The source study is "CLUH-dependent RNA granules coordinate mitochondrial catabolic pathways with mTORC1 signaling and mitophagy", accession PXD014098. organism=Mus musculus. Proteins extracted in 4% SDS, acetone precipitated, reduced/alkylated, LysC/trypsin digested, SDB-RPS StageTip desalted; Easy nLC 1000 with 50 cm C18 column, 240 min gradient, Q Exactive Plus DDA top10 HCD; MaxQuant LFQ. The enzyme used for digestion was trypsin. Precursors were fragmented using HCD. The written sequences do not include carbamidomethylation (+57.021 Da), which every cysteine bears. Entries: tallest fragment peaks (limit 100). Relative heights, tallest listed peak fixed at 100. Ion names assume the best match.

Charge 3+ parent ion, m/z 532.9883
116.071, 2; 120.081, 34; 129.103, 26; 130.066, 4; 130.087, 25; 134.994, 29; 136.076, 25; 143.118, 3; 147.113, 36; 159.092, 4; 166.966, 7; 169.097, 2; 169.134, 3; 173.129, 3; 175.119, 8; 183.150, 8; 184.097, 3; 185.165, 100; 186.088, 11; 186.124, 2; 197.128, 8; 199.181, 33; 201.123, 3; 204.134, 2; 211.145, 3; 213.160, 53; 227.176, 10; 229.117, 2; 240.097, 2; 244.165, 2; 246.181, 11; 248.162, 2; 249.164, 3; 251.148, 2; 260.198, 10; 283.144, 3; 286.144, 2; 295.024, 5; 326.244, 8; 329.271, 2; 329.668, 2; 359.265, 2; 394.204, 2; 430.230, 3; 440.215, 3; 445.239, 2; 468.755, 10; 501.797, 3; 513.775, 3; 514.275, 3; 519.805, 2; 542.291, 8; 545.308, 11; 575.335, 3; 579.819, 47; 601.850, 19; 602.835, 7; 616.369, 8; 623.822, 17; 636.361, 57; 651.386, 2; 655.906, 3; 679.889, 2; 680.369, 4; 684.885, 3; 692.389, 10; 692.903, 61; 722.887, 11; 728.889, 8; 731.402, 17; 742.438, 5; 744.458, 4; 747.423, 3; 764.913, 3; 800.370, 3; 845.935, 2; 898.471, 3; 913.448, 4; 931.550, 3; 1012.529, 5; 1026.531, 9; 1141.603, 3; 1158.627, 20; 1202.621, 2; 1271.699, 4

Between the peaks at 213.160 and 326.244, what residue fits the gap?
Spacing 113.084 -> leucine or isoleucine (L/I), residue mass 113.084.

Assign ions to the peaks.
147.113: y1 +K, 246.181: y2 +V, 359.265: y3 +L, 616.369: y5 +QE, 744.458: y6 +K, 1158.627: y10, 579.819: y10++, 636.361: y11++ +L, 692.903: y12++ +I, 742.438: y13++ +V, 213.160: b2 +IV, 326.244: b3 +I, 129.103: y1-H2O, 130.087: y1-NH3, 1141.603: y10-NH3, 185.165: a2, 199.181: IL-CO internal, 227.176: IL internal, 159.092: immonium W

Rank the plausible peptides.
#1 IVILGGNWKQELVK	0.99

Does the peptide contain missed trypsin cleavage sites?
Yes, 1: after K9.

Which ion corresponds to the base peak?
For m/z 185.165, the assignment is a2: the first 2 residues (IV), charge 1+, minus CO.